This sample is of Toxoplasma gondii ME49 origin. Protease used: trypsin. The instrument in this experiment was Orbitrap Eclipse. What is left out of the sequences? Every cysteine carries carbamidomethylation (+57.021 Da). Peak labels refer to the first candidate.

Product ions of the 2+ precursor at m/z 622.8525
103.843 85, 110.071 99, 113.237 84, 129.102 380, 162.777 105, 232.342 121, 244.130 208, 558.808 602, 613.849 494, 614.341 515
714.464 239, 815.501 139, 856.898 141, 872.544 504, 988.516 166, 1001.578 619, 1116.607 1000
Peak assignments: y6 714.46, y9 1001.58, y10 1116.61, y10(2+) 558.81, b2 244.13, y1-H2O 129.10, p-H2O(2+) 613.85, p-NH3(2+) 614.34
Best match: KDEGTAQVIRK
Estimated confidence: confident, 99%
Close rivals: none found
PTMs: none | Chemical formula: C52H93N17O18 | Error: +1.6 ppm | Share of listed intensity explained: 74% | Backbone bonds with an ion: 3 of 10 | Protein match: Rhoptry neck protein RON3 (RON3, S8EX30) | Location: 1165-1175 | Neutral mass: 1243.690 Da | Order taken from the database: E3-T5, A6-K11